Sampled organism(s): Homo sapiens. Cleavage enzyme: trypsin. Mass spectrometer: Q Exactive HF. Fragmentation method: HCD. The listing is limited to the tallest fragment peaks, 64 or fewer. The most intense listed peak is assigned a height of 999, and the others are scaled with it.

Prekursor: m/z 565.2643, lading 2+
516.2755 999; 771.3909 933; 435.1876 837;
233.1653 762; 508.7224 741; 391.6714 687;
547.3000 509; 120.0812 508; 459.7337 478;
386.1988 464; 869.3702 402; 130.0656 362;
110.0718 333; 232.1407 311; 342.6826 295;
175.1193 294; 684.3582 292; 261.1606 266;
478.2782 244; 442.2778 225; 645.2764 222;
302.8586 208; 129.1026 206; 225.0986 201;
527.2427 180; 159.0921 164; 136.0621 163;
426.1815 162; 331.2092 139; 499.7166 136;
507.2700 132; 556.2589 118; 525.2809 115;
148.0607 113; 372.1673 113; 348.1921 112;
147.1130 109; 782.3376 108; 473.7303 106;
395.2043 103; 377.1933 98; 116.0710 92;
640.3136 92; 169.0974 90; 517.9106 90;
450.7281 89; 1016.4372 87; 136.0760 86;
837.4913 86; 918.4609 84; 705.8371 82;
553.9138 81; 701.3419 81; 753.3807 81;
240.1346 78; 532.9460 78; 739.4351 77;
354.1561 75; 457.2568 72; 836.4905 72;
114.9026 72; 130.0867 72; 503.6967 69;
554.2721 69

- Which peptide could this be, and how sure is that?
  IFSHS(+79.97)FVGR (99%)

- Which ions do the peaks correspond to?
  175.1193 y(1)+ | 232.1407 y(2)+ | 331.2092 y(3)+ | 478.2782 y(4)+ | 645.2764 y(5)+ | 782.3376 y(6)+ | 391.6714 y(6)++ | 869.3702 y(7)+ | 435.1876 y(7)++ | 1016.4372 y(8)+ | 508.7224 y(8)++ | 261.1606 b(2)+ | 348.1921 b(3)+ | 547.3000 y(5)-H3PO4+ | 684.3582 y(6)-H3PO4+ | 342.6826 y(6)-H3PO4++ | 771.3909 y(7)-H3PO4+ | 386.1988 y(7)-H3PO4++ | 426.1815 y(7)-H2O++ | 918.4609 y(8)-H3PO4+ | 459.7337 y(8)-H3PO4++ | 499.7166 y(8)-H2O++ | 554.2721 b(5)-H3PO4+ | 701.3419 b(6)-H3PO4+ | 233.1653 a(2)+ | 516.2755 prec-H3PO4++ | 556.2589 prec-H2O++ | 225.0986 int. SH | 354.1561 int. FSH-H2O | 372.1673 int. FSH | 110.0718 Imm-H | 120.0812 Imm-F